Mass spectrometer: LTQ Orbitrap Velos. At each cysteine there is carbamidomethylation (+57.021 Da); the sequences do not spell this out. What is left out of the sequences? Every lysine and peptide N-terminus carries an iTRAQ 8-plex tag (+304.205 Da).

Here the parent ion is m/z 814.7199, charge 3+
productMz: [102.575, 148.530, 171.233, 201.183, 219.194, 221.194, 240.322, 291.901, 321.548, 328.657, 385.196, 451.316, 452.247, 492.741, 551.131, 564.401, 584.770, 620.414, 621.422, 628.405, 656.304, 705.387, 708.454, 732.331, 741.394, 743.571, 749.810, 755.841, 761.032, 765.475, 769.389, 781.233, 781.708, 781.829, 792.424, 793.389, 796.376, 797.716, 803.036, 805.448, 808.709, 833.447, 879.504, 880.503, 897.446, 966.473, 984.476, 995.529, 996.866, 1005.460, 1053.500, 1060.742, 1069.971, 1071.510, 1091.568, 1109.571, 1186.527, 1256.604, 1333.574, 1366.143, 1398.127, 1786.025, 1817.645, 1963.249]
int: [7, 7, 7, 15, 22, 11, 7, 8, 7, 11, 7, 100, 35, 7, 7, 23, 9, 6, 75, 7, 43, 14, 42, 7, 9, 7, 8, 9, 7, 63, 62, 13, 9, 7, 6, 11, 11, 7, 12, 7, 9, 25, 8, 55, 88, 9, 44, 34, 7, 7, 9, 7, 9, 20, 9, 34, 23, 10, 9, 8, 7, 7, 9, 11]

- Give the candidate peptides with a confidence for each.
  M(ox)GM(ox)IQSSDM(ox)NDDGSGIK, 0.99

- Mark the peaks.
  451.316	y1 +K
564.401	y2 +I
621.422	y3 +G
708.454	y4 +S
765.475	y5 +G
880.503	y6 +D
995.529	y7 +D
1109.571	y8 +N
1256.604	y9 +M(ox)
452.247	b1 +M(ox)
656.304	b3 +GM(ox)
769.389	b4 +I
897.446	b5 +Q
984.476	b6 +S
1071.510	b7 +S
1186.527	b8 +D
1333.574	b9 +M(ox)
1091.568	y8-18
705.387	b4-64
833.447	b5-64
966.473	b6-18
1053.500	b7-18
741.394	a4
793.389	parent-64(3+)
808.709	parent-18(3+)

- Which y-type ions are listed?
  y1, y2, y3, y4, y5, y6, y7, y8 and y9.